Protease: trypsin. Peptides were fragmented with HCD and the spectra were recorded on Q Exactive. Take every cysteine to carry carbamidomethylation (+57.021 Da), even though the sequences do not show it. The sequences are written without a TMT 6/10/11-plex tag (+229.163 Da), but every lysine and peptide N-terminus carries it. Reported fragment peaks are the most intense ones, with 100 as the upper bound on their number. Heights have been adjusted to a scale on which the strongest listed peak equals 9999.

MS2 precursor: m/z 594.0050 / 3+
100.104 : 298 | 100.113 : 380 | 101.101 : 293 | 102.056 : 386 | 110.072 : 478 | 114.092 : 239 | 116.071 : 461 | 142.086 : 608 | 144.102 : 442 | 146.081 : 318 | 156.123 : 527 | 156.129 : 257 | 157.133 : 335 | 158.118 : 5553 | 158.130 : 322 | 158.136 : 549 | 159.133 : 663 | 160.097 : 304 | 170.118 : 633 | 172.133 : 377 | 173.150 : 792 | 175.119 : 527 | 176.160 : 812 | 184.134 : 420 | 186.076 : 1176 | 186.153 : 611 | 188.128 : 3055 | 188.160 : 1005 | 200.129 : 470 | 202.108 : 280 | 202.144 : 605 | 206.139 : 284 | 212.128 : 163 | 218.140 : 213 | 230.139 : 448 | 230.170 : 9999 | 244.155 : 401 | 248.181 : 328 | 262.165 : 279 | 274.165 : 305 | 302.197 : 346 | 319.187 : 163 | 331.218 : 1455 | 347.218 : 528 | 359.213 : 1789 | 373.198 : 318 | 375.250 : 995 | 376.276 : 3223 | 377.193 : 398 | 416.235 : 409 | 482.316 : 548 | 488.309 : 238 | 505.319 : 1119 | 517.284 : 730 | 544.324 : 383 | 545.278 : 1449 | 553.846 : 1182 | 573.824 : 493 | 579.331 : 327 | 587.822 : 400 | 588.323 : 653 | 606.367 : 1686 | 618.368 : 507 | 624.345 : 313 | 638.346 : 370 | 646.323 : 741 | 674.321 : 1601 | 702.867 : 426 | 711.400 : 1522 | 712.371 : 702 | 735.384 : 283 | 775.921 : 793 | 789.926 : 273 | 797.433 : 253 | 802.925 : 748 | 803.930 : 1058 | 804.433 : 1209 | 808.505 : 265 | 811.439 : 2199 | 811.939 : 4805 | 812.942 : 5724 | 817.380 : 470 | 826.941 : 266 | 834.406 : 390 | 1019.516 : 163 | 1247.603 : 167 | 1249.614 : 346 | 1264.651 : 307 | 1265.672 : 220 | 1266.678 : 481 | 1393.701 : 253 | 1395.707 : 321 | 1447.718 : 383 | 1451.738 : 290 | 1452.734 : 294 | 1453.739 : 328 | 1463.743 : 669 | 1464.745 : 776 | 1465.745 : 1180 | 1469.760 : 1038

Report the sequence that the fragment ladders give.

From precursor m/z 594.0050 and charge 3+, the neutral mass comes to 1778.993 Da.

The y ladder begins at 19.018 (water plus a proton) and is read from the C-terminus:
y1 376.276: +357.258 = K(+229.16)
y2 505.319: +129.043 = E
y3 606.367: +101.048 = T
Taking the last y ion from MH+ leaves 1173.63 = a gap, left open

b ladder from the N-terminus, baseline proton = 1.007:
b1 359.213: +358.206 = E with the terminal +229.16
b2 416.235: +57.022 = G
b3 545.278: +129.043 = E
b4 674.321: +129.043 = E
b5 817.380: +143.059 = E(+14.02)

Across the two ladders, b 817.380 to the complement of y 606.367: 357.26 = K(+229.16)

The match is the peptide EGEEE(me)KTEK. Its calculated mass is 1778.987 Da.

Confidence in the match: fairly high, 90%
Peak labels:
- imm. E, 102.056
- cleaved tag, 230.170
- y2-H2O²⁺, 244.155
- a1, 331.218
- b1, 359.213
- y1, 376.276
- b2, 416.235
- y4²⁺, 482.316
- y2, 505.319
- a3, 517.284
- b3, 545.278
- y5²⁺, 553.846
- b6²⁺, 587.822
- prec-NH3³⁺, 588.323
- y3, 606.367
- y6²⁺, 618.368
- b7²⁺, 638.346
- a4, 646.323
- b4, 674.321
- b8²⁺, 702.867
- y8²⁺, 711.400
- b5, 817.380